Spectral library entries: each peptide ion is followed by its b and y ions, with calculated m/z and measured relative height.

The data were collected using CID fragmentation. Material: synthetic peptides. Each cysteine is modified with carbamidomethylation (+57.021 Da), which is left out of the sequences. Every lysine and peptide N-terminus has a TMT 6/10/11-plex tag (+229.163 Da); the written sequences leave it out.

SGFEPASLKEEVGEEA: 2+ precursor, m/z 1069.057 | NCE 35
317.202, 2 = b1;
374.224, 2 = b2;
504.230, 1 = y5;
521.292, 8 = b3;
633.273, 1 = y6;
650.335, 21 = b4;
660.348, 2 = y10(2+);
688.403, 11 = b9(2+);
744.393, 3 = y12(2+);
747.387, 4 = b5;
752.924, 16 = b10(2+);
762.315, 3 = y7;
808.914, 5 = y13(2+);
817.445, 30 = b11(2+);
818.425, 18 = b6;
866.980, 37 = b12(2+);
882.449, 5 = y14(2+);
895.490, 17 = b13(2+);
905.457, 8 = b7;
910.959, 6 = y15(2+);
960.012, 63 = b14(2+);
1018.541, 24 = b8;
1024.533, 100 = b15(2+);
1119.573, 7 = y8;
1232.657, 5 = y9;
1319.689, 7 = y10;
1375.799, 3 = b9;
1390.726, 1 = y11;
1487.779, 29 = y12;
1504.841, 3 = b10;
1616.822, 3 = y13;
1633.884, 2 = b11;
1763.890, 1 = y14;
1820.911, 2 = y15

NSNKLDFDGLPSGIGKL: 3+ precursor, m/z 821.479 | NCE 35
344.213, 1 = b1;
450.789, 5 = y7(2+);
451.777, 4 = b4(2+);
489.360, 2 = y2;
508.319, 3 = b5(2+);
545.288, 1 = b3;
546.381, 12 = y3;
565.832, 66 = b6(2+);
639.366, 7 = b7(2+);
659.465, 4 = y4;
696.880, 88 = b8(2+);
716.487, 11 = y5;
725.391, 39 = b9(2+);
781.933, 100 = b10(2+);
803.519, 12 = y6;
830.459, 1 = b11(2+);
873.975, 2 = b12(2+);
900.572, 59 = y7;
902.546, 15 = b4;
959.574, 9 = y14(2+);
987.538, 2 = b15(2+);
1013.656, 1 = y8;
1015.630, 1 = b5;
1016.596, 2 = y15(2+);
1070.677, 26 = y9;
1130.657, 1 = b6;
1185.704, 3 = y10;
1332.772, 11 = y11;
1392.752, 1 = b8;
1449.774, 1 = b9;
1562.858, 4 = b10

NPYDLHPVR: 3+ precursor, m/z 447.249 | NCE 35
175.119, 5 = y1;
254.653, 14 = y4(2+);
274.187, 1 = y2;
311.195, 45 = y5(2+);
344.213, 10 = b1;
368.709, 1 = y6(2+);
371.240, 100 = y3;
485.253, 26 = b6(2+);
498.767, 2 = y8(2+);
508.299, 14 = y4;
583.314, 2 = b8(2+);
604.329, 2 = b3;
621.383, 4 = y5;
719.356, 58 = b4;
736.410, 6 = y6;
832.440, 29 = b5

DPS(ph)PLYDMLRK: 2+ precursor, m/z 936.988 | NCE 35
345.197, 13 = b1;
376.276, 3 = y1;
632.868, 7 = y8(2+);
645.461, 3 = y3;
716.367, 100 = y9(2+);
749.354, 4 = b10(2+);
764.893, 15 = y10(2+);
776.501, 10 = y4;
819.385, 1 = b5;
891.528, 8 = y5;
982.448, 2 = b6;
1054.592, 2 = y6;
1097.475, 5 = b7;
1228.516, 1 = b8;
1264.729, 15 = y8;
1431.727, 6 = y9;
1497.701, 1 = b10;
1528.780, 13 = y10